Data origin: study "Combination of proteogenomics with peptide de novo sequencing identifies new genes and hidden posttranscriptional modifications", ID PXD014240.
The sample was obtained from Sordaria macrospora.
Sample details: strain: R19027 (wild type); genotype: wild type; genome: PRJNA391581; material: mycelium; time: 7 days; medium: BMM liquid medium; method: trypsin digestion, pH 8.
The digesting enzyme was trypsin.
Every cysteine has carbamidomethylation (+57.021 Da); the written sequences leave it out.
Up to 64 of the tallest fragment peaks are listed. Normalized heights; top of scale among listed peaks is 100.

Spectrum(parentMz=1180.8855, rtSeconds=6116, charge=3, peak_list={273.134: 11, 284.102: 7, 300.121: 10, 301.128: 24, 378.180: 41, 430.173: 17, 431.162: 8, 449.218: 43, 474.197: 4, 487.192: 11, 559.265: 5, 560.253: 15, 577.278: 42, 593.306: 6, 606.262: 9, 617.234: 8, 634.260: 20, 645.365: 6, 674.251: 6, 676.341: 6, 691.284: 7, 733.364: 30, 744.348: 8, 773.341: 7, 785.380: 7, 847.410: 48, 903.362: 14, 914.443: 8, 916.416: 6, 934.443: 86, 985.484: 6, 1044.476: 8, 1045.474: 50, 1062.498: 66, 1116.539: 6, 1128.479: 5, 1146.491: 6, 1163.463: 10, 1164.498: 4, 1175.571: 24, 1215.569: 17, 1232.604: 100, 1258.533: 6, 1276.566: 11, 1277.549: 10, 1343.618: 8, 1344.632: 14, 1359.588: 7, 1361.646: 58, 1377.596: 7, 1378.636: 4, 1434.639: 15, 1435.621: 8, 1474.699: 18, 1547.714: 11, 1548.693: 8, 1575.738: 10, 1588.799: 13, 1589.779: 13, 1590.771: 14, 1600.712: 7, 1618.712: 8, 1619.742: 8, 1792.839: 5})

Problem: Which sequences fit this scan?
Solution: NWEGFGPDPYLTGIAMSETIEGIQSNGVQACAK (almost certain, 99%)

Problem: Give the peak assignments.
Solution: 273.134: a2 | 284.102: b2-NH3 | 301.128: b2 | 378.180: y3 | 430.173: b3 | 449.218: y4 | 487.192: b4 | 560.253: y5-NH3 | 577.278: y5 | 606.262: a5 | 617.234: b5-NH3 | 634.260: b5 | 645.365: int PYLTGI | 674.251: b6-NH3 | 676.341: y6 | 691.284: b6 | 733.364: y7 | 847.410: y8 | 903.362: b8 | 916.416: y9-H2O | 934.443: y9 | 1044.476: y10-H2O | 1045.474: y10-NH3 | 1062.498: y10 | 1163.463: b10 | 1175.571: y11 | 1215.569: y12-NH3 | 1232.604: y12 | 1258.533: b11-H2O | 1276.566: b11 | 1343.618: y13-H2O | 1344.632: y13-NH3 | 1359.588: b12-H2O | 1361.646: y13 | 1377.596: b12 | 1434.639: b13 | 1547.714: b14

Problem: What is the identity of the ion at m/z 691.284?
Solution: The peak at m/z 691.284 is the ion b6, which here means the first 6 residues (NWEGFG), charge 1+.

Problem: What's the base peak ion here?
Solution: Assignment for m/z 1232.604: y12, i.e. the last 12 residues (GIQSNGVQACAK), charge 1+.

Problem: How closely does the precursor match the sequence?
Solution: The error is +0.3 ppm relative to the theoretical m/z of 1180.8852.